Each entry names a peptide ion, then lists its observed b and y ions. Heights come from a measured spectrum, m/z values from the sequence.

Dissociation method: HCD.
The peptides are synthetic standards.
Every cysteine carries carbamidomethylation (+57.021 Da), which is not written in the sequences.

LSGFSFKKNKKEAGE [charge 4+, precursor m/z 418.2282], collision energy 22
(903.4894, 1) y8
(775.3945, 1) y7
(735.3910, 1) y13++
(706.8802, 2) y12++
(697.8932, 1) b12++
(661.3515, 1) y6
(633.3461, 6) y11++
(589.8300, 1) y10++
(533.2566, 1) y5
(519.6071, 100) y14+++
(516.2958, 1) y9++
(508.2841, 2) b14+++
(505.2769, 1) b9++
(492.2453, 1) b5
(490.5964, 25) y13+++
(489.2769, 1) b13+++
(471.5893, 4) y12+++
(452.2484, 1) y8++
(448.2554, 1) b8++
(422.5665, 1) y11+++
(405.2133, 1) b4
(405.1616, 1) y4
(393.5558, 1) y10+++
(388.2009, 1) y7++
(331.1794, 1) y6++
(276.1190, 1) y3
(205.0819, 1) y2
(201.1234, 3) b2
(148.0604, 2) y1

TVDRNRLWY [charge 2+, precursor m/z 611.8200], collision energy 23
(751.3886, 8) y5
(521.2831, 46) b8++
(511.7620, 6) y7++
(454.2485, 100) y6++
(428.2434, 12) b7++
(371.7014, 13) b6++
(368.1605, 15) y2
(201.1234, 8) b2
(182.0812, 25) y1

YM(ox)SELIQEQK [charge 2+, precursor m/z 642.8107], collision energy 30
(1121.5507, 6) y9
(1010.4500, 3) b8
(974.5153, 100) y8
(887.4833, 13) y7
(881.4073, 2) b7
(758.4407, 24) y6
(753.3488, 5) b6
(645.3566, 27) y5
(640.2647, 6) b5
(561.2790, 8) y9++
(532.2725, 33) y4
(527.1806, 7) b4
(404.2140, 12) y3
(398.1380, 8) b3
(311.1060, 48) b2
(275.1714, 11) y2
(147.1128, 14) y1

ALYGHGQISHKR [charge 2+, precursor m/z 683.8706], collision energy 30
(1192.6222, 6) b11
(1182.6127, 11) y10
(1019.5493, 27) y9
(962.5279, 20) y8
(840.4363, 8) b8
(825.4689, 74) y7
(727.3522, 8) b7
(648.3520, 10) y11++
(591.8100, 100) y10++
(542.2722, 11) b5
(527.3049, 17) y4
(510.2783, 45) y9++
(481.7676, 38) y8++
(185.1284, 7) b2
(175.1190, 32) y1

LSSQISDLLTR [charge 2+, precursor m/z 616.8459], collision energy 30
(1119.6005, 18) y10
(1032.5684, 25) y9
(945.5364, 12) y8
(817.4778, 60) y7
(731.3570, 2) b7
(704.3937, 100) y6
(560.3038, 2) y10++
(529.2980, 6) b5
(516.7878, 7) y9++
(502.3347, 11) y4
(473.2718, 4) y8++
(416.2140, 19) b4
(409.2425, 2) y7++
(389.2507, 8) y3
(276.1666, 10) y2
(201.1234, 24) b2
(175.1190, 7) y1

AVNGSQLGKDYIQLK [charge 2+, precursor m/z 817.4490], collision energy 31
(1487.7853, 4) b14
(1463.7853, 14) y13
(1374.7012, 13) b13
(1349.7423, 17) y12
(1292.7208, 13) y11
(1246.6426, 23) b12
(1205.6888, 15) y10
(1133.5586, 20) b11
(1077.6302, 40) y9
(970.4952, 19) b10
(964.5462, 87) y8
(907.5247, 12) y7
(855.4683, 4) b9
(781.9305, 11) y14++
(779.4298, 27) y6
(744.3963, 6) b14++
(732.3963, 100) y13++
(727.3734, 7) b8
(687.8542, 8) b13++
(675.3748, 32) y12++
(670.3519, 19) b7
(664.4028, 33) y5
(646.8641, 10) y11++
(623.8250, 5) b12++
(603.3481, 8) y10++
(567.2829, 3) b11++
(557.2678, 20) b6
(501.3395, 19) y4
(485.7513, 3) b10++
(429.2092, 9) b5
(388.2554, 39) y3
(342.1772, 10) b4
(285.1557, 14) b3
(260.1969, 60) y2
(171.1128, 33) b2
(147.1128, 43) y1

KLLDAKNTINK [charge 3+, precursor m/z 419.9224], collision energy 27
(1016.5735, 1) y9
(997.6041, 1) b9
(903.4894, 5) y8
(884.5200, 1) b8
(788.4625, 2) y7
(783.4723, 1) b7
(717.4254, 2) y6
(669.4294, 3) b6
(589.3304, 29) y5
(565.3324, 33) y10++
(556.3271, 4) b10++
(541.3344, 7) b5
(508.7904, 29) y9++
(499.3057, 2) b9++
(475.2875, 14) y4
(470.2973, 29) b4
(452.2484, 10) y8++
(442.7636, 3) b8++
(394.7349, 100) y7++
(392.2398, 2) b7++
(374.2398, 8) y3
(359.2163, 9) y6++
(355.2704, 4) b3
(335.2183, 2) b6++
(295.1689, 2) y5++
(261.1557, 22) y2
(242.1863, 4) b2
(238.1474, 1) y4++
(147.1128, 15) y1

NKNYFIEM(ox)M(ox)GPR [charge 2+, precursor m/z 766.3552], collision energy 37
(1289.5653, 8) y10
(1175.5223, 13) y9
(1012.4590, 28) y8
(865.3906, 25) y7
(752.3066, 25) y6
(667.3198, 8) b5
(623.2640, 15) y5
(520.2514, 18) b4
(476.2286, 14) y4
(357.1881, 68) b3
(329.1932, 38) y3
(272.1717, 19) y2
(243.1452, 100) b2
(175.1190, 14) y1

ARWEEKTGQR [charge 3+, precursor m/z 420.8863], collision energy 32
(800.4050, 17) b6
(672.3100, 29) b5
(589.3416, 11) y5
(543.2674, 36) b4
(461.2467, 100) y4
(451.2299, 9) b7++
(414.2248, 10) b3
(360.1990, 60) y3
(303.1775, 11) y2
(228.1455, 16) b2
(175.1190, 28) y1

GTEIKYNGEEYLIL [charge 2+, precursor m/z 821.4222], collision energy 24
(1510.7424, 3) b13
(1397.6583, 100) b12
(1284.5742, 84) b11
(1241.6412, 4) y10
(1121.5110, 74) b10
(992.4683, 12) b9
(863.4258, 3) b8
(806.4043, 9) b7
(792.9114, 3) y13++
(755.8748, 13) b13++
(742.3876, 3) y12++
(699.3328, 61) b12++
(692.3614, 8) b6
(642.7908, 96) b11++
(561.2591, 45) b10++
(529.2980, 6) b5
(521.3334, 2) y4
(496.7378, 4) b9++
(401.2031, 15) b4
(358.2700, 4) y3
(288.1190, 12) b3
(245.1860, 65) y2
(159.0764, 2) b2
(132.1019, 4) y1

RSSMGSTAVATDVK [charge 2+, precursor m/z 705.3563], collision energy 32
(1263.5997, 18) b13
(1253.6042, 2) y13
(1166.5721, 1) y12
(1164.5314, 100) b12
(1049.5044, 8) b11
(948.4567, 19) b10
(891.4782, 1) y9
(877.4196, 29) b9
(804.4462, 1) y8
(778.3512, 31) b8
(707.3141, 6) b7
(703.3985, 1) y7
(606.2664, 2) b6
(582.7693, 2) b12++
(533.2930, 14) y5
(525.2559, 5) b11++
(519.2344, 1) b5
(474.7320, 10) b10++
(462.2558, 11) y4
(439.2134, 21) b9++
(389.6793, 13) b8++
(361.2082, 12) y3
(354.1607, 1) b7++
(331.1725, 1) b3
(246.1812, 66) y2
(244.1404, 1) b2
(147.1128, 43) y1

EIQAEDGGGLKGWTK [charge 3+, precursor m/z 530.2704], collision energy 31
(1147.5742, 3) y11
(1018.5316, 8) y10
(903.5047, 9) y9
(846.4832, 4) y8
(789.4617, 3) y7
(730.3806, 2) y14++
(673.8386, 26) y13++
(619.3562, 8) y5
(609.8093, 100) y12++
(578.2856, 2) b12++
(574.2908, 47) y11++
(571.2722, 3) b5
(509.7694, 46) y10++
(491.2613, 13) y4
(452.2560, 33) y9++
(434.2398, 2) y3
(423.7452, 3) y8++
(371.1925, 4) b3
(248.1605, 11) y2
(243.1339, 11) b2
(147.1128, 24) y1

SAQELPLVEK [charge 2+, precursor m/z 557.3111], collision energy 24
(1026.5830, 1) y9
(967.5095, 2) b9
(955.5459, 27) y8
(838.4669, 4) b8
(827.4873, 82) y7
(739.3985, 2) b7
(698.4447, 47) y6
(626.3144, 1) b6
(585.3607, 100) y5
(529.2617, 19) b5
(513.7951, 9) y9++
(488.3079, 4) y4
(478.2766, 100) y8++
(416.1776, 27) b4
(375.2238, 7) y3
(349.7260, 2) y6++
(293.1840, 4) y5++
(287.1350, 21) b3
(276.1554, 15) y2
(159.0764, 31) b2
(147.1128, 6) y1